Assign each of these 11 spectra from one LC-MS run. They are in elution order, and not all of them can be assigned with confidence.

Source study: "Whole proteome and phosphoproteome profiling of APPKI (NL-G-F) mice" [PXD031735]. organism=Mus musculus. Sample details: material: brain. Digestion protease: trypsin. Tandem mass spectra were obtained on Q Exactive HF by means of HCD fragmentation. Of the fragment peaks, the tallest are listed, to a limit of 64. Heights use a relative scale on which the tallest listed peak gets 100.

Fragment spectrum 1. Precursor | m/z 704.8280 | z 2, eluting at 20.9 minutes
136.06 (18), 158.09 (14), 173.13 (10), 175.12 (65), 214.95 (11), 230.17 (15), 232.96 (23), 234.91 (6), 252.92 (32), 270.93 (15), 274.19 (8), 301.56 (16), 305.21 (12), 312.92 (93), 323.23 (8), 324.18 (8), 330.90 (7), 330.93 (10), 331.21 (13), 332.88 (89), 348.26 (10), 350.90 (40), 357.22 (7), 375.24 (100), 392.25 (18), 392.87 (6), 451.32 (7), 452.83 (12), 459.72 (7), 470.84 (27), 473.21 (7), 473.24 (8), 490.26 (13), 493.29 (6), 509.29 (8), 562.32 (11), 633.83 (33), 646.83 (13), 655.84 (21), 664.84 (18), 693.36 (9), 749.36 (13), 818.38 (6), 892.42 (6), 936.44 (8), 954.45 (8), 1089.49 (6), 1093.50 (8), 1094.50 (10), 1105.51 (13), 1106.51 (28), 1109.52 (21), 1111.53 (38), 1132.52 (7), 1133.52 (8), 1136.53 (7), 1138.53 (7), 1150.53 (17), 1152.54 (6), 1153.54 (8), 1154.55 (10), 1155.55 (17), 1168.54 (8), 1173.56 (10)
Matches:
1. (+304.21)-STS(+79.97)MQDTVR (99%)
Matched intensity: 28%
Bond coverage: 7 of 8
Observed mass: 1407.641 Da
Fragment ions:
175.12: y1
274.19: y2
375.24: y3
490.26: y4
749.36: y6
392.25: b1
493.29: b2
158.09: y1-NH3
357.22: y3-H2O
473.24: y4-NH3
818.38: y7-H3PO4
562.32: b3-H3PO4
693.36: b4-H3PO4
936.44: b6-H3PO4
655.84: parent-H3PO4++
305.21: cleaved tag

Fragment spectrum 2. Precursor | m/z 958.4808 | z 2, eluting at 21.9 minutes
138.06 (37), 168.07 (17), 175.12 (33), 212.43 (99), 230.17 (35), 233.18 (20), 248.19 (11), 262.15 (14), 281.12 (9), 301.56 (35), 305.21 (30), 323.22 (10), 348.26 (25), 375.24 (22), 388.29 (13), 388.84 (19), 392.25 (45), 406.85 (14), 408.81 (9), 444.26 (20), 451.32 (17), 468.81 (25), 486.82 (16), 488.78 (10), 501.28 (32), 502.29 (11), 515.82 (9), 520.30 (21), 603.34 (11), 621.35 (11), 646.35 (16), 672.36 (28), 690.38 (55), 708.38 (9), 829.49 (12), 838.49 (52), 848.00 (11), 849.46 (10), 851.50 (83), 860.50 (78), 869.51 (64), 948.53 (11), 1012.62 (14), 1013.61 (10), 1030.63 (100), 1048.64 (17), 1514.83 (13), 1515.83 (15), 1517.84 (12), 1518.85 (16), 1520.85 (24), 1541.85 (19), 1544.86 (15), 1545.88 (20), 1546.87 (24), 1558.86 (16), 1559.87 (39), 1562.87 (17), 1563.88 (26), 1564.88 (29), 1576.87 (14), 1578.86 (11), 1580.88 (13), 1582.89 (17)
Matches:
1. (+304.21)-SQTS(+79.97)PK(+304.21)GS(+79.97)LSR (99%)
Matched intensity: 26%
Bond coverage: 6 of 10
Observed mass: 1914.947 Da
Fragment ions:
175.12: y1
262.15: y2
375.24: y3
392.25: b1
520.30: b2
621.35: b3
444.26: y4-H3PO4
501.28: y5-H3PO4
1030.63: y7-H3PO4
515.82: y7-H3PO4++
502.29: b2-H2O
603.34: b3-H2O
690.38: b4-H3PO4
305.21: cleaved tag

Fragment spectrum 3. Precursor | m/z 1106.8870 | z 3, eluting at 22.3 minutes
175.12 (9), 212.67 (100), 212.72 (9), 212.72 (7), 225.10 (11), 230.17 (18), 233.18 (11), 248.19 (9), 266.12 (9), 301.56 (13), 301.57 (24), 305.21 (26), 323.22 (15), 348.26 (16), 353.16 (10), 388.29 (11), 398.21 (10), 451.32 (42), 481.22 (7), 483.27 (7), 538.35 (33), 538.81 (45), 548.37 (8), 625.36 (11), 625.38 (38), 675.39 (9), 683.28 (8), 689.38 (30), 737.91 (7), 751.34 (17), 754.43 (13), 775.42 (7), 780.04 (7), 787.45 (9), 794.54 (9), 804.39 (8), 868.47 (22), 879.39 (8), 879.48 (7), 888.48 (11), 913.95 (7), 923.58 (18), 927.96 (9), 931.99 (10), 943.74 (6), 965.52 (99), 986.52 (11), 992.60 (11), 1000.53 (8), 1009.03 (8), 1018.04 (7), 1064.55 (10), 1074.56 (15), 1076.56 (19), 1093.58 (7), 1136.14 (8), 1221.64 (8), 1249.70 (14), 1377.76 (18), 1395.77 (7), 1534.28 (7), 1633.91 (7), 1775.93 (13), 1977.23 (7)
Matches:
1. (+304.21)-GK(+304.21)ES(+79.97)QEQPVSDSHQQPNESSK(+304.21) (99%)
Matched intensity: 53%
Bond coverage: 10 of 20
Observed mass: 3317.639 Da
Fragment ions:
451.32: y1
538.35: y2
625.38: y3
754.43: y4
868.47: y5
965.52: y6
483.27: y6++
1093.58: y7
1221.64: y8
794.54: b2
923.58: b3
1076.56: y7-NH3
913.95: y14-NH3++
992.60: b4-H3PO4
1249.70: b6-H3PO4
625.36: b6-H3PO4++
1377.76: b7-H3PO4
689.38: b7-H3PO4++
737.91: b8-H3PO4++
787.45: b9-H3PO4++
1775.93: b11-H3PO4
888.48: b11-H3PO4++
931.99: b12-H3PO4++
1000.53: b13-H3PO4++
1064.55: b14-H3PO4++
225.10: int(SH)
266.12: int(HQ)
353.16: int(SHQ)
481.22: int(SHQQ)
305.21: cleaved tag

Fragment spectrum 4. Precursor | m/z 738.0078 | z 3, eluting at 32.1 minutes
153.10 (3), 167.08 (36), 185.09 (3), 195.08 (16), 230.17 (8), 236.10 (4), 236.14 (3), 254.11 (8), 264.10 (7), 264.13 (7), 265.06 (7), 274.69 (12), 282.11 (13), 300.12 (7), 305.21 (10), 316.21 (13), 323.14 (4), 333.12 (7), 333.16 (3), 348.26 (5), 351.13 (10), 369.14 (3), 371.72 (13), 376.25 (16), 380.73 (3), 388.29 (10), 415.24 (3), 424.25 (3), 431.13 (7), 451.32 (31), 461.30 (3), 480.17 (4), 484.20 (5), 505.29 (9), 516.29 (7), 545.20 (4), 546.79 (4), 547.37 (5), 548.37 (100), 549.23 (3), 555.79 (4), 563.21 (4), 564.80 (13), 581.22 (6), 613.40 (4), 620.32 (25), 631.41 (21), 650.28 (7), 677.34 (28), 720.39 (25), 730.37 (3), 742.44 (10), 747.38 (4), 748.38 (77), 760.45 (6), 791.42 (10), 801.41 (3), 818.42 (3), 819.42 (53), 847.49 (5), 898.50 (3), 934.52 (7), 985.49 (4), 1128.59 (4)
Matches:
1. (+304.21)-AEDGAAPS(+79.97)PSSET(+79.97)PK(+304.21) (99%)
Matched intensity: 70%
Bond coverage: 8 of 14
Observed mass: 2211.002 Da
Fragment ions:
451.32: y1
548.37: y2
274.69: y2++
376.25: b1
505.29: b2
620.32: b3
677.34: b4
748.38: b5
819.42: b6
631.41: y3-H3PO4
316.21: y3-H3PO4++
760.45: y4-H3PO4
380.73: y4-H3PO4++
847.49: y5-H3PO4
424.25: y5-H3PO4++
934.52: y6-H3PO4
516.29: y7-H3PO4++
730.37: b5-H2O
801.41: b6-H2O
985.49: b8-H3PO4
348.26: a1
720.39: a5
791.42: a6
167.08: int(PS-H2O)
185.09: int(PS)
265.06: int(PS(+79.97))
305.21: cleaved tag

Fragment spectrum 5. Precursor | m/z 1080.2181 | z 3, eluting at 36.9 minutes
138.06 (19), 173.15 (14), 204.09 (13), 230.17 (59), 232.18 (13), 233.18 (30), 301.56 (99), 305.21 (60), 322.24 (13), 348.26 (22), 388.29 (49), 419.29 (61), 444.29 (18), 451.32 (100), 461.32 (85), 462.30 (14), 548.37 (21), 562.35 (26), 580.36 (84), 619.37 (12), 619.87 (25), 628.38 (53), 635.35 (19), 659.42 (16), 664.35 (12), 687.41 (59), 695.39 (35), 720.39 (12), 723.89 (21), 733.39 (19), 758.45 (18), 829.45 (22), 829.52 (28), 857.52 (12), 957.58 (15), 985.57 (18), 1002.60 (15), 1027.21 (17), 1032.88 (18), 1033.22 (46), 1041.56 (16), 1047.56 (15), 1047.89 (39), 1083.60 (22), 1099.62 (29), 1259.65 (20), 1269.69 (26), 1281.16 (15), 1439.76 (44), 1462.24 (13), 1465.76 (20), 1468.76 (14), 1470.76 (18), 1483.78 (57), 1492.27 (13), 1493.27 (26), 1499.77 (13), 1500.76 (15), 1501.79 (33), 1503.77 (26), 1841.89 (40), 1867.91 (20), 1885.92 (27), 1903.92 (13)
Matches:
1. (+304.21)-RPEAVQNTS(+79.97)VDASEDQK(+304.21)DEK(+304.21) (85%)
2. (+304.21)-RPEAVQNT(+79.97)SVDASEDQK(+304.21)DEK(+304.21) (10%)
Too few site-determining ions to place the modification firmly.
Matched intensity: 48%
Bond coverage: 11 of 19
Observed mass: 3237.632 Da
Fragment ions for the leading candidate:
451.32: y1
580.36: y2
695.39: y3
628.38: y5++
829.45: y9++
461.32: b1
687.41: b3
758.45: b4
857.52: b5
985.57: b6
1099.62: b7
562.35: y2-H2O
619.37: y5-H2O++
619.87: y5-NH3++
1269.69: b9-H3PO4
635.35: b9-H3PO4++
1483.78: b11-H3PO4
1885.92: b15-H3PO4
1281.16: b18-H3PO4++
659.42: a3
829.52: a5
957.58: a6
1047.56: parent-H3PO4+++
305.21: cleaved tag
1047.89: parent-H3PO4+++ isotope

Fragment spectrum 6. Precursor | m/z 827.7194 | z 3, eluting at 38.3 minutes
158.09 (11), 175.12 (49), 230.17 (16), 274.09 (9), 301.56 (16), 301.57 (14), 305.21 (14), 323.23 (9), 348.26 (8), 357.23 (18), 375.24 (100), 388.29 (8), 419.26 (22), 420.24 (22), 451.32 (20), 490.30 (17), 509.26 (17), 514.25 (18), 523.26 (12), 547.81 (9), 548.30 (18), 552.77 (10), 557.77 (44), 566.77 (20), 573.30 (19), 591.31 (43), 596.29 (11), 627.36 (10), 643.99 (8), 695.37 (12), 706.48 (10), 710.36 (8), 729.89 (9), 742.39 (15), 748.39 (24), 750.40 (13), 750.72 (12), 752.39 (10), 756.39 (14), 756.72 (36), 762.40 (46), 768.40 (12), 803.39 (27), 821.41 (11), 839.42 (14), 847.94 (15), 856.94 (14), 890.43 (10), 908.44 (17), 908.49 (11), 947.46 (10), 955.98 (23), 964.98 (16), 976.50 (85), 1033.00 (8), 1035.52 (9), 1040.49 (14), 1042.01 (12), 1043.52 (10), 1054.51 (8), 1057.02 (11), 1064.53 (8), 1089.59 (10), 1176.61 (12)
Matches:
1. (+304.21)-NAHS(+79.97)RLES(+79.97)YRPDTDLSR (70%)
2. (+304.21)-NAHS(+79.97)RLESYRPDTDLS(+79.97)R (15%)
3. anything else (15%)
Too few site-determining ions to place the modification firmly.
Observed mass: 2480.136 Da
Fragment ions for the leading candidate:
175.12: y1
375.24: y3
591.31: y5
803.39: y7
419.26: b1
490.30: b2
627.36: b3
158.09: y1-NH3
357.23: y3-H2O
573.30: y5-H2O
552.77: y9-H2O++
596.29: y10-H3PO4++
547.81: b7-H3PO4++
305.21: cleaved tag

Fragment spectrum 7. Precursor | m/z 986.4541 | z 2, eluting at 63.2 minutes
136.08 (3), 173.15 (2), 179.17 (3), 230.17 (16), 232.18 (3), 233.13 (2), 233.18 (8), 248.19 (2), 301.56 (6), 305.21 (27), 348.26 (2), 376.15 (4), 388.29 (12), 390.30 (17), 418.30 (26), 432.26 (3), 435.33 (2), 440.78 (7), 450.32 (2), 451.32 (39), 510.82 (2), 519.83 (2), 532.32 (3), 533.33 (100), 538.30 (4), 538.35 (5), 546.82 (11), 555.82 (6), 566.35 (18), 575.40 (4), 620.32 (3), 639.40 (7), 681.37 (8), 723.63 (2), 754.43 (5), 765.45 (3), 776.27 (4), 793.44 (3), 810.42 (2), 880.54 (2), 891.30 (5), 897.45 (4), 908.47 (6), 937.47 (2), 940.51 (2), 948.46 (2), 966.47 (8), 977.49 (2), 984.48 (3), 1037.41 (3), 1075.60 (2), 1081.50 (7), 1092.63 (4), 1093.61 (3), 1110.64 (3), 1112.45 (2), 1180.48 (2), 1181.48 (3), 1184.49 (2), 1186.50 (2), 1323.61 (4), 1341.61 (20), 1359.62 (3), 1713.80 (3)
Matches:
1. (+304.21)-LDPYDS(+79.97)SEDDK(+304.21) (90%)
Matched intensity: 63%
Bond coverage: 9 of 10
Observed mass: 1970.894 Da
Fragment ions:
451.32: y1
566.35: y2
681.37: y3
810.42: y4
897.45: y5
418.30: b1
533.33: b2
793.44: b4
908.47: b5
966.47: y6-H3PO4
1081.50: y7-H3PO4
1341.61: y9-H3PO4
977.49: b6-H3PO4
390.30: a1
765.45: a4
937.47: parent-H3PO4++
376.15: int(DPY)
136.08: immonium Y
305.21: cleaved tag

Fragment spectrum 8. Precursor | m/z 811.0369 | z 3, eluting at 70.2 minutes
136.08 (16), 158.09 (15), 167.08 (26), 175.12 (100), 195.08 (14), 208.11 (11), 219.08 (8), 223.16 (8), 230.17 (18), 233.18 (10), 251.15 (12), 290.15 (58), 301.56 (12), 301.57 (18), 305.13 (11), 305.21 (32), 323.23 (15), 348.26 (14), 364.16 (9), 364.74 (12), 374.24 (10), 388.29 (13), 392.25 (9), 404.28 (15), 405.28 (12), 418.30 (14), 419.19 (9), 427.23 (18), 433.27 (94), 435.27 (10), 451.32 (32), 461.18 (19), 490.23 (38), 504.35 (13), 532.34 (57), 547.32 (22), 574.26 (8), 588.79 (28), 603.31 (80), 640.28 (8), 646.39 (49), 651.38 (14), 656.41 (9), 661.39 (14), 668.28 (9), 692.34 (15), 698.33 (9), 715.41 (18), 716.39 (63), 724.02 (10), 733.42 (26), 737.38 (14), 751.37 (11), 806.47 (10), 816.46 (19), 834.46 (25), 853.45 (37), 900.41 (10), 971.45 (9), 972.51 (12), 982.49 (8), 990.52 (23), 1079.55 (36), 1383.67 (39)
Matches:
1. (+304.21)-QVNSTSS(+79.97)PS(+79.97)PEHLLAEDR (65%)
2. (+304.21)-QVNSTS(+79.97)SPS(+79.97)PEHLLAEDR (35%)
Too few site-determining ions to place the modification firmly.
Observed mass: 2430.089 Da
Fragment ions for the leading candidate:
175.12: y1
290.15: y2
419.19: y3
490.23: y4
603.31: y5
716.39: y6
853.45: y7
427.23: y7++
982.49: y8
1079.55: y9
433.27: b1
532.34: b2
646.39: b3
733.42: b4
834.46: b5
971.45: b14++
158.09: y1-NH3
715.41: b4-H2O
816.46: b5-H2O
990.52: b7-H3PO4
405.28: a1
504.35: a2
806.47: a5
223.16: int(HL-CO)
251.15: int(HL)
364.16: int(PEH)
435.27: int(HLLA)
305.21: cleaved tag

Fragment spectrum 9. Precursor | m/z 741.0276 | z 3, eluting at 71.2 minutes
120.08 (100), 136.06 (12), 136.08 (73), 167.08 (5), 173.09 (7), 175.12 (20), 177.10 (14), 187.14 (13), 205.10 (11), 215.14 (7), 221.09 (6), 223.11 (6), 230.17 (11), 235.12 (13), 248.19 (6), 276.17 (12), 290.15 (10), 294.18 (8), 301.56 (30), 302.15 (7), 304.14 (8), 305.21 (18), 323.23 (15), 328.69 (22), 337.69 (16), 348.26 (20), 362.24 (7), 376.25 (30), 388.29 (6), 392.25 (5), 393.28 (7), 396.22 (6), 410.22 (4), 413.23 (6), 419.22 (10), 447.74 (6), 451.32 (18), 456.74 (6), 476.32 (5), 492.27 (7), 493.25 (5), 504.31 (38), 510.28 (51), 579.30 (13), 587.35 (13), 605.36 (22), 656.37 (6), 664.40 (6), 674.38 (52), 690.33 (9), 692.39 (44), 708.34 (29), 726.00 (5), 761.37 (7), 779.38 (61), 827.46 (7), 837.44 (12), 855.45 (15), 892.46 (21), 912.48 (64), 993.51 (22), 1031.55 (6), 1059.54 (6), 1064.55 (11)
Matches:
1. (+304.21)-AQTSYGFATLAES(+79.97)PHTR (99%)
Matched intensity: 78%
Bond coverage: 11 of 16
Observed mass: 2220.061 Da
Fragment ions:
175.12: y1
276.17: y2
413.23: y3
510.28: y4
376.25: b1
504.31: b2
605.36: b3
692.39: b4
855.45: b5
912.48: b6
1059.54: b7
492.27: y4-H2O
493.25: y4-NH3
579.30: y5-H3PO4
290.15: y5-H3PO4++
708.34: y6-H3PO4
779.38: y7-H3PO4
892.46: y8-H3PO4
993.51: y9-H3PO4
1064.55: y10-H3PO4
587.35: b3-H2O
674.38: b4-H2O
837.44: b5-H2O
348.26: a1
476.32: a2
664.40: a4
827.46: a5
1031.55: a7
173.09: int(AT)
177.10: int(GF-CO)
187.14: int(TL-CO)
205.10: int(GF)
215.14: int(TL)
221.09: int(YG)
235.12: int(PH)
120.08: immonium F
136.08: immonium Y
305.21: cleaved tag

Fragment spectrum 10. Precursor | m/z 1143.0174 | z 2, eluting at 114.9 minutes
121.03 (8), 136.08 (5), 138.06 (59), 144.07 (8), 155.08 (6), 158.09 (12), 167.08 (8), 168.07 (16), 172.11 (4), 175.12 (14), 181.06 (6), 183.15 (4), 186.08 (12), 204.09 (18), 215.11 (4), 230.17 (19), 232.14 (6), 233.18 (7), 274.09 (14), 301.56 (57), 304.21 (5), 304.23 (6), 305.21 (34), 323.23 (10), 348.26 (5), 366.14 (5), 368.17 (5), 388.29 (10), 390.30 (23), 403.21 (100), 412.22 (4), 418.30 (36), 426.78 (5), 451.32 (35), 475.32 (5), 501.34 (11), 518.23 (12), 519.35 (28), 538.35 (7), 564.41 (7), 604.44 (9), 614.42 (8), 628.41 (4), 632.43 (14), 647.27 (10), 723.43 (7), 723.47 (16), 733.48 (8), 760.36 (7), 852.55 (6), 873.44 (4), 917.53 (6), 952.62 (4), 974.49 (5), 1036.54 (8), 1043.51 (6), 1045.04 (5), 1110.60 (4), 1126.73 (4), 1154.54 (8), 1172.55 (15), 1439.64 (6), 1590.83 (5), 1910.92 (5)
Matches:
1. (+304.21)-LTLTS(+79.97)DES(+79.97)TLIEDGNGR (95%)
Matched intensity: 46%
Bond coverage: 12 of 16
Observed mass: 2284.020 Da
Fragment ions:
175.12: y1
232.14: y2
403.21: y4
518.23: y5
647.27: y6
760.36: y7
873.44: y8
974.49: y9
418.30: b1
519.35: b2
632.43: b3
733.48: b4
158.09: y1-NH3
215.11: y2-NH3
1043.51: y10-H3PO4
1172.55: y11-H3PO4
501.34: b2-H2O
614.42: b3-H2O
917.53: b6-H3PO4
390.30: a1
604.44: a3
305.21: cleaved tag

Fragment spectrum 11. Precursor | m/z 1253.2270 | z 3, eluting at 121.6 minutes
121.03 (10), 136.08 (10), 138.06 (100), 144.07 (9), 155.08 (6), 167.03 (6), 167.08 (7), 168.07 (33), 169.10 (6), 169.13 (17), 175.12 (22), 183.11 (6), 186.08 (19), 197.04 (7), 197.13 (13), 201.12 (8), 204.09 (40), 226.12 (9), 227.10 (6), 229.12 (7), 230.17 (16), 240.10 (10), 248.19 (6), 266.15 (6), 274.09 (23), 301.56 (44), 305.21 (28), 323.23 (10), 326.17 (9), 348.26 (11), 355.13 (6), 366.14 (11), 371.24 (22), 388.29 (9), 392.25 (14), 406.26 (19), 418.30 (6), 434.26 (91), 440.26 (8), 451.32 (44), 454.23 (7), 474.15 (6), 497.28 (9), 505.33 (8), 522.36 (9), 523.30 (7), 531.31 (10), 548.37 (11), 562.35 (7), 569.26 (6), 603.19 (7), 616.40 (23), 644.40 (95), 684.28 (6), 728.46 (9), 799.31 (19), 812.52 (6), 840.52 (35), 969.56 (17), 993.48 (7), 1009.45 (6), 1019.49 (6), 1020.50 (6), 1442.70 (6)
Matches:
1. (+304.21)-EPLPVEQDDDIEVIVDETSDHTEET(+79.97)S(+79.97)PVR (30%)
2. (+304.21)-EPLPVEQDDDIEVIVDETSDHT(+79.97)EETS(+79.97)PVR (25%)
3. (+304.21)-EPLPVEQDDDIEVIVDETS(+79.97)DHTEETS(+79.97)PVR (25%)
4. (+304.21)-EPLPVEQDDDIEVIVDET(+79.97)SDHTEETS(+79.97)PVR (10%)
5. anything else (10%)
Too few site-determining ions to place the modification firmly.
Observed mass: 3756.659 Da
Fragment ions for the leading candidate:
175.12: y1
371.24: y3
434.26: b1
531.31: b2
644.40: b3
840.52: b5
969.56: b6
1442.70: b10
440.26: y4-H3PO4
406.26: a1
616.40: a3
812.52: a5
326.17: int(PVE)
454.23: int(PVEQ)
474.15: int(QDDD)
569.26: int(PVEQD)
684.28: int(PVEQDD)
305.21: cleaved tag